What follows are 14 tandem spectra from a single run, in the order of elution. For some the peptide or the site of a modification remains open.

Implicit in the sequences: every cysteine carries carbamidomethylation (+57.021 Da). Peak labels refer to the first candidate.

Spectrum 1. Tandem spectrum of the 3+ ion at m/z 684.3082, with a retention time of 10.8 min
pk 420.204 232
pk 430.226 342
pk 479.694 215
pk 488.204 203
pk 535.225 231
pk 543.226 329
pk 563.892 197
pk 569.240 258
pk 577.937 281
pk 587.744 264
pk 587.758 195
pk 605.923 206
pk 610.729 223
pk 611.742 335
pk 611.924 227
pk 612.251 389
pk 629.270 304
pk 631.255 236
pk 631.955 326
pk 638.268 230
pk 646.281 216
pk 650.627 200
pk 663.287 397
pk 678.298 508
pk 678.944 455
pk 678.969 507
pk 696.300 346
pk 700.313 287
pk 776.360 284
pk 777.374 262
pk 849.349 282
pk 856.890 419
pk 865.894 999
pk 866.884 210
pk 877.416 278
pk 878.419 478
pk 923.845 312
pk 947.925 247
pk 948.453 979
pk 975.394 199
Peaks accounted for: 420.204 [y4]; 488.204 [b8^2]; 535.225 [y5]; 543.226 [b9-H2O^2]; 587.744 [b10^2]; 629.270 [b11-H2O^2]; 638.268 [b11^2]; 663.287 [y6]; 678.298 [prec-H2O^3]; 877.416 [y8]; 948.453 [y9]; 975.394 [b8]
ID: TPSDHHNWQATLQN[+0.9840]ESGK
Probability correct: 85%
Elemental formula: C86H127N27O32

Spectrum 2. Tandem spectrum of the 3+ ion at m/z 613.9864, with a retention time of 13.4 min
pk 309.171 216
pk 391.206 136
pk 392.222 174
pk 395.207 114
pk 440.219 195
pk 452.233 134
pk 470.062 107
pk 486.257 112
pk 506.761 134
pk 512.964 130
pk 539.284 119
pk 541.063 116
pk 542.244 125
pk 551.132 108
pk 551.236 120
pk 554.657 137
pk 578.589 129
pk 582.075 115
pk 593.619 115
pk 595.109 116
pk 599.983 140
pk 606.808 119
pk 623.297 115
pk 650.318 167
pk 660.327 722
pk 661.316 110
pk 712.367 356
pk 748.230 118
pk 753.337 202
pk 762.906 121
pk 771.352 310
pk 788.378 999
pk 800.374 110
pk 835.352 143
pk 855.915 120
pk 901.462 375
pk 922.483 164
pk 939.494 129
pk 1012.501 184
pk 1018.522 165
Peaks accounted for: 395.207 [b4-H2O]; 506.761 [y8-NH3^2]; 660.327 [y5]; 712.367 [b7]; 762.906 [y13^2]; 771.352 [y6-NH3]; 788.378 [y6]; 901.462 [y7]; 922.483 [b9-NH3]; 939.494 [b9]; 1012.501 [y8-NH3]
ID: GSK[+43.0058]PGKNVQLQENEIR
Probability correct: 25%
Alternatives: GSKPGK[+43.0058]NVQLQENEIR (confidence 10%)

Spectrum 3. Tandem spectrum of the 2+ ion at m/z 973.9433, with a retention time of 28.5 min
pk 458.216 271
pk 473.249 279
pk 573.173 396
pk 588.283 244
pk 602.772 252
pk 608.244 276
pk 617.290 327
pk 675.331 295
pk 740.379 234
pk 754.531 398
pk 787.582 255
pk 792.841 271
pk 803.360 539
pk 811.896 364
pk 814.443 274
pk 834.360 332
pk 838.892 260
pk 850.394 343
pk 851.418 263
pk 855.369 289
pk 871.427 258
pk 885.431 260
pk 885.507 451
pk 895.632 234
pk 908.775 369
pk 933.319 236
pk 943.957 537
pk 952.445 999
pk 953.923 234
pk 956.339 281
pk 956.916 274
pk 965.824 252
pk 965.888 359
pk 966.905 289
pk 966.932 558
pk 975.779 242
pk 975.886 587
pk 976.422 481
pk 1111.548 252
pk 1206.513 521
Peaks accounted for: 803.360 [y13^2]
ID: MPINNKM[+15.9949]AQWGNK[+43.0058]PVC
Probability correct: 40%

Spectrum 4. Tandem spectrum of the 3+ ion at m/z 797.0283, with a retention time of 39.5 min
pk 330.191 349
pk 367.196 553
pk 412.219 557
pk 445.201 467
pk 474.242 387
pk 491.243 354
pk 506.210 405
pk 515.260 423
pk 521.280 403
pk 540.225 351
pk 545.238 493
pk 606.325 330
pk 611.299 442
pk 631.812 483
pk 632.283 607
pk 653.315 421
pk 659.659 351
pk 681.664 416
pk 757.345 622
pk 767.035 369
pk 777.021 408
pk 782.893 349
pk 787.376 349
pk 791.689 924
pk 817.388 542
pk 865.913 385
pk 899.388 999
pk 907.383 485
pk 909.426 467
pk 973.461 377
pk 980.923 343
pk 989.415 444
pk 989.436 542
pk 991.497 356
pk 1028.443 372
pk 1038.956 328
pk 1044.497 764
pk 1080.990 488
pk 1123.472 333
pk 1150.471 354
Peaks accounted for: 412.219 [b4]; 611.299 [y10-H2O^2]; 865.913 [y15^2]; 899.388 [y7]; 907.383 [b8]; 909.426 [y16^2]; 980.923 [y17-NH3^2]; 989.436 [y17^2]; 1038.956 [y18^2]; 1080.990 [y19-NH3^2]; 1150.471 [b11]
ID: T[-18.0106]QTVCSFTDGALVQHQEWDGK
Probability correct: 20%
Alternatives: TQT[-18.0106]VCSFTDGALVQHQEWDGK (confidence 20%)

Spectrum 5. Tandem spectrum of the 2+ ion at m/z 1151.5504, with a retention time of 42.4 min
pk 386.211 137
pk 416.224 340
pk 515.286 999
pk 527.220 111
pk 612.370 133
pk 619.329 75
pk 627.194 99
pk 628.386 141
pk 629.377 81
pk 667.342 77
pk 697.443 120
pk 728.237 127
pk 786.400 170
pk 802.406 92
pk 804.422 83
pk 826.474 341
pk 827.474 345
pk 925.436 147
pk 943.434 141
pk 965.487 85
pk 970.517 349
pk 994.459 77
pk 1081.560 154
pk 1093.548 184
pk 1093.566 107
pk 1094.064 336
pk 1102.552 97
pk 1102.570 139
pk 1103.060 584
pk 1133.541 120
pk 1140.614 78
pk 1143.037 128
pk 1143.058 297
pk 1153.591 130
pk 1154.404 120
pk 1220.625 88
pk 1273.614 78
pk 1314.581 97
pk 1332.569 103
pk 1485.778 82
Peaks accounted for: 416.224 [y4]; 515.286 [y5]; 619.329 [b6]; 628.386 [y6]; 826.474 [y8]; 827.474 [y8 isotope]; 943.434 [y19^2]; 970.517 [y10]; 1102.570 [prec-H3PO4^2]; 1140.614 [y12]; 1143.058 [prec-NH3^2]; 1314.581 [b13-H2O]; 1332.569 [b13]
ID: TTITTTTTSSS[+79.9663]GLGSPTIVGSPR
Probability correct: 25%
Alternatives: TTITTTTTSS[+79.9663]SGLGSPTIVGSPR (confidence 20%); TTITTTTTS[+79.9663]SSGLGSPTIVGSPR (confidence 20%); TTITTTTT[+79.9663]SSSGLGSPTIVGSPR (confidence 10%)

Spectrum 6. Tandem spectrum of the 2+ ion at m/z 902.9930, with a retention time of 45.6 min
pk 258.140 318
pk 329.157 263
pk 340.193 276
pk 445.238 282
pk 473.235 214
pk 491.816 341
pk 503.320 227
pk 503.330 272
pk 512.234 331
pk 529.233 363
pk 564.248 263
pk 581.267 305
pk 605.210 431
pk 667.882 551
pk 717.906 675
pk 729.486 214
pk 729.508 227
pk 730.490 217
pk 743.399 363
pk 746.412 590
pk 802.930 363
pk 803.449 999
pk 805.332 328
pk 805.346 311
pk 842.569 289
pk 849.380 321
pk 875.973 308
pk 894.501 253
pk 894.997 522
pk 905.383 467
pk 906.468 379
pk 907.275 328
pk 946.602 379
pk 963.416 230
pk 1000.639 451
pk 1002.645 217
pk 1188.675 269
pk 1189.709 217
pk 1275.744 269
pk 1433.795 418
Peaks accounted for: 258.140 [b3]; 445.238 [a6]; 473.235 [b6]; 491.816 [y9-H2O^2]; 503.330 [y4]; 512.234 [b7-H2O]; 729.508 [y6]; 802.930 [y17^2]; 805.346 [b10]; 842.569 [y7]; 894.501 [prec-NH3^2]; 894.997 [prec-NH3^2 isotope]; 963.416 [b12]; 1000.639 [y9]; 1275.744 [y12]; 1433.795 [y14]
ID: SLGGGTGSGMGTLLISKIR
Probability correct: 50%
Alternatives: SLGGGTGSGMGTLLLSKIR (confidence 50%)

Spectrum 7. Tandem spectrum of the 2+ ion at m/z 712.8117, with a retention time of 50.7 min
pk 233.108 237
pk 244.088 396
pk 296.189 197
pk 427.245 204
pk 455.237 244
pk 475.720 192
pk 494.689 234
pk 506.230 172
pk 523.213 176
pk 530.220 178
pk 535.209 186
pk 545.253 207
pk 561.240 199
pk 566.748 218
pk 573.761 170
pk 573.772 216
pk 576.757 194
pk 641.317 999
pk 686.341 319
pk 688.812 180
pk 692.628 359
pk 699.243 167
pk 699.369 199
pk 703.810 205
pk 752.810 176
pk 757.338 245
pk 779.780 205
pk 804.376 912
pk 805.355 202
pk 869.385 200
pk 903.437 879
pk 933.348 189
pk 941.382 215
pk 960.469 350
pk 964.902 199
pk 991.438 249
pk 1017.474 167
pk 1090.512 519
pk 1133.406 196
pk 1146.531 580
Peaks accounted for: 427.245 [a4]; 455.237 [b4]; 545.253 [b9^2]; 573.772 [b10^2]; 641.317 [b5]; 703.810 [prec-H2O^2]; 804.376 [b6]; 903.437 [b7]; 960.469 [b8]; 1146.531 [b10]
ID: AFVHWYVGEGME
Probability correct: 99%
Elemental formula: C67H89N15O18S
Specificity: one end was not made by the enzyme

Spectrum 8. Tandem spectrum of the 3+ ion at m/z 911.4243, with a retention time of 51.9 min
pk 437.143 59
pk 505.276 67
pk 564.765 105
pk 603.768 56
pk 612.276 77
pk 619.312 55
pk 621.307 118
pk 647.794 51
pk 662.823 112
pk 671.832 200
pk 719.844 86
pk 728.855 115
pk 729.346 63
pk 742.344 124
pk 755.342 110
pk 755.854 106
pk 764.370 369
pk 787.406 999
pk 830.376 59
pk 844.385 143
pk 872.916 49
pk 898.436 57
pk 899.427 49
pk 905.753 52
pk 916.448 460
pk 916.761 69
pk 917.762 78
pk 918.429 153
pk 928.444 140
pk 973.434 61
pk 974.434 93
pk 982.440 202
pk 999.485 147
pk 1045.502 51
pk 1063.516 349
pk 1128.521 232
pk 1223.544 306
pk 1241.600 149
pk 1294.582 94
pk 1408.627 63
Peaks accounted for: 437.143 [int. CFE]; 505.276 [y4]; 564.765 [b10^2]; 603.768 [y10-NH3^2]; 612.276 [y10^2]; 619.312 [y5]; 621.307 [b11^2]; 647.794 [y11^2]; 662.823 [b12^2]; 719.844 [b13^2]; 742.344 [b6]; 787.406 [y7]; 898.436 [y8-H2O]; 899.427 [y8-NH3]; 905.753 [prec-NH3^3]; 916.448 [y8]; 928.444 [b8]; 973.434 [b17^2]; 999.485 [b9]; 1045.502 [y9-H2O]; 1063.516 [y9]; 1128.521 [b10]; 1223.544 [y10]; 1241.600 [b11]; 1294.582 [y11]; 1408.627 [y12]
ID: AYHEQLSVAEIT[-18.0106]NACFEPANQMVK
Probability correct: 90%
Elemental formula: C119H182N32O38S2

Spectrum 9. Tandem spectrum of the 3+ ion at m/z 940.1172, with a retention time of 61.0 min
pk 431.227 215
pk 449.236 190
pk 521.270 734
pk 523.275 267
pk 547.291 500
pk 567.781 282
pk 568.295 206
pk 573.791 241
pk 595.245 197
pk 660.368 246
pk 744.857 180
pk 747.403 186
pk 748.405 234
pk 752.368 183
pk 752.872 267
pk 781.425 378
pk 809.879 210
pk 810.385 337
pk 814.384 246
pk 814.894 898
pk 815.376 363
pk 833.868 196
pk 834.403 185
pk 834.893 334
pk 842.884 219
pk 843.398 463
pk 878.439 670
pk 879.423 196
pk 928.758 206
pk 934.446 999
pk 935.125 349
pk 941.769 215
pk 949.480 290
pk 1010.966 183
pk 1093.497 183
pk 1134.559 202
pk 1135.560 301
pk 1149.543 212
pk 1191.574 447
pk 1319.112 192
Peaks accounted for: 431.227 [int. VLSM]; 521.270 [y4]; 547.291 [b6]; 567.781 [b12^2]; 660.368 [b7]; 747.403 [b8]; 752.368 [b16^2]; 752.872 [b16^2 isotope]; 781.425 [y6]; 809.879 [b17^2]; 810.385 [b17^2 isotope]; 814.384 [y14^2]; 842.884 [y15^2]; 878.439 [b9]; 934.446 [prec-NH3^3]; 949.480 [b10]; 1010.966 [b21-NH3^2]; 1134.559 [b12]; 1149.543 [b23^2]; 1191.574 [b13]
ID: HVGPGVLSMANAGPNTN[+0.9840]GSQFFICTIK
Probability correct: 80%
Alternatives: HVGPGVLSMANAGPN[+0.9840]TNGSQFFICTIK (confidence 5%)

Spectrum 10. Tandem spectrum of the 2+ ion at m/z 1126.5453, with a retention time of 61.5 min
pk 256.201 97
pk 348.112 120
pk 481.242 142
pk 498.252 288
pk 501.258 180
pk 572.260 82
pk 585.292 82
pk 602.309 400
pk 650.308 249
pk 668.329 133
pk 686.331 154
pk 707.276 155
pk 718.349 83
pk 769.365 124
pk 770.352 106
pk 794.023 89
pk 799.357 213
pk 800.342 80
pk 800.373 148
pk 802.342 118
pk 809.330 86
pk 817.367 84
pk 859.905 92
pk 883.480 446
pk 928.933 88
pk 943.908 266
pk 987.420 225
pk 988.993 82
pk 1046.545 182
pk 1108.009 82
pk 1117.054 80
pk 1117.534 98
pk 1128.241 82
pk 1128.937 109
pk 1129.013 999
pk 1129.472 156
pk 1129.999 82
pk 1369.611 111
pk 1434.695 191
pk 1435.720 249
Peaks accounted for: none
ID: none found

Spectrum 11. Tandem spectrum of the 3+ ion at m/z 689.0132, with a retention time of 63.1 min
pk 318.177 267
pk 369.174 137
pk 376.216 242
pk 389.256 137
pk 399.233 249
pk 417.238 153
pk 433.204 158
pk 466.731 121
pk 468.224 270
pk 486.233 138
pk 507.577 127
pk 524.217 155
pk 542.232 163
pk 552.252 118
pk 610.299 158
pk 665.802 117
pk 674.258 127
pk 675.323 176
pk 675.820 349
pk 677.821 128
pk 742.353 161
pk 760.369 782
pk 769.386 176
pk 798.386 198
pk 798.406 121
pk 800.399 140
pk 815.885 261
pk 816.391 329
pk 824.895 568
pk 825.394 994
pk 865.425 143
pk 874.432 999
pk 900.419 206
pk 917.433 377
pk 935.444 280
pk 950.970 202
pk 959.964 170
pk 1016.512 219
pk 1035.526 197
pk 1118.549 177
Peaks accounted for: 318.177 [b3]; 376.216 [y3]; 399.233 [b4-H2O]; 417.238 [b4]; 468.224 [y8^2]; 675.323 [y12^2]; 760.369 [y14^2]; 798.406 [y7]; 815.885 [y15-H2O^2]; 816.391 [y15-NH3^2]; 824.895 [y15^2]; 825.394 [y15^2 isotope]; 865.425 [y16-H2O^2]; 874.432 [y16^2]; 917.433 [y8-H2O]; 935.444 [y8]; 950.970 [b18-H2O^2]; 959.964 [b18^2]; 1016.512 [y9-H2O]; 1118.549 [y10-NH3]
ID: FGIVEGLMT[-18.0106]TVHSYTATQK
Probability correct: 15%
Alternatives: FGIVEGLMTT[-18.0106]VHSYTATQK (confidence 15%)

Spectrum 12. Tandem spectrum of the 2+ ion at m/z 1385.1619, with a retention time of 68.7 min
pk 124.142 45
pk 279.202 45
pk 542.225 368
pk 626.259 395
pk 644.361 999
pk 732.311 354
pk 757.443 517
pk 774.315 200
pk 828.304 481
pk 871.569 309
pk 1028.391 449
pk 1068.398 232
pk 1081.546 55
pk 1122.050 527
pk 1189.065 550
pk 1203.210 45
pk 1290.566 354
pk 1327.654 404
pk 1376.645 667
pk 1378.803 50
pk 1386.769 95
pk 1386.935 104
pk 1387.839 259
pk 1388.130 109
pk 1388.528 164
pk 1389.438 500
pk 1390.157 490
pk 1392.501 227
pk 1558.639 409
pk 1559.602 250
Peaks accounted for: 644.361 [y5]; 757.443 [y6]; 1028.391 [b10-NH3]; 1378.803 [y13]; 1558.639 [b15]
ID: DCVGAEVENACANPAPGSVILLENLR as its M+1 isotope
Probability correct: 55%

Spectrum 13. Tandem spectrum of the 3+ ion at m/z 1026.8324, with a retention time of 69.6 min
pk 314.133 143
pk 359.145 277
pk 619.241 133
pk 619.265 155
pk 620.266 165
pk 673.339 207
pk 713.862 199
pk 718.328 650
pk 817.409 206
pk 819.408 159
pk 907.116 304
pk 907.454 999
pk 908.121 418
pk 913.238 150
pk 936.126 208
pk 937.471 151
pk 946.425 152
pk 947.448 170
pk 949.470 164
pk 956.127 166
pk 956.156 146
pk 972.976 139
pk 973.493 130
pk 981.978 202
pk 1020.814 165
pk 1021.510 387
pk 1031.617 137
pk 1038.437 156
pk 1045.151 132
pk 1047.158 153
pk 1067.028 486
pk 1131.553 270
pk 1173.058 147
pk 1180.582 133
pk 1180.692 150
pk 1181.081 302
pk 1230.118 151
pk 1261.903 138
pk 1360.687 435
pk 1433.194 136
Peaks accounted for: 619.265 [b6]; 718.328 [b7]; 817.409 [b8]; 972.976 [y19^2]; 1067.028 [y21^2]; 1131.553 [y22^2]; 1181.081 [y23^2]; 1360.687 [y26^2]
ID: DVGSPYVVESTGVYLSIEAASN[+0.9840]HISAGAQR
Probability correct: 35%
Alternatives: DVGSPYVVESTGVYLSIEAASNHISAGAQ[+0.9840]R (confidence 15%)

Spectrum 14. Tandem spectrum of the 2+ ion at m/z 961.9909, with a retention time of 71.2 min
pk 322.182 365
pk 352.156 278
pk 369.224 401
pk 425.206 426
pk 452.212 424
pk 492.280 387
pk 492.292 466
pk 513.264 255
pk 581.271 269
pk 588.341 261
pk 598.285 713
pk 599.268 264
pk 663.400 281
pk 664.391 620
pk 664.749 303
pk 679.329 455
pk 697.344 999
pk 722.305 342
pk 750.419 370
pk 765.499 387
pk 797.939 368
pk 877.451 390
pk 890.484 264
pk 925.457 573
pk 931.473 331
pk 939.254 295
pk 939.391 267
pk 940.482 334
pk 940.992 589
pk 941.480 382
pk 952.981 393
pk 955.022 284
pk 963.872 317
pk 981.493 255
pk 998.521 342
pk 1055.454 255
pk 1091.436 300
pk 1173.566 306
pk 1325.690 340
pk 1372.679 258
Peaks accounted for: 322.182 [y2]; 352.156 [b4-H2O]; 452.212 [b5-NH3]; 492.292 [y4]; 598.285 [b6]; 663.400 [y5]; 679.329 [b7-H2O]; 697.344 [b7]; 750.419 [y6]; 925.457 [b9]; 952.981 [prec-H2O^2]; 981.493 [y8-NH3]; 998.521 [y8]; 1173.566 [b11]; 1325.690 [y11]
ID: GNPTVEVDLFTSK[+43.0058]GLFR
Probability correct: 40%

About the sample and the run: The study asks how antifreeze protein III (AFP III) protects cynomolgus macaque sperm during cryopreservation. Sperm proteomes of three groups were compared: fresh sperm, sperm frozen-thawed without AFP III, and sperm frozen-thawed with 0.1 µg/ml AFP III. Experimental condition: organism: Macaca fascicularis; material: sperm. Enzyme: trypsin. The instrument was timsTOF Pro.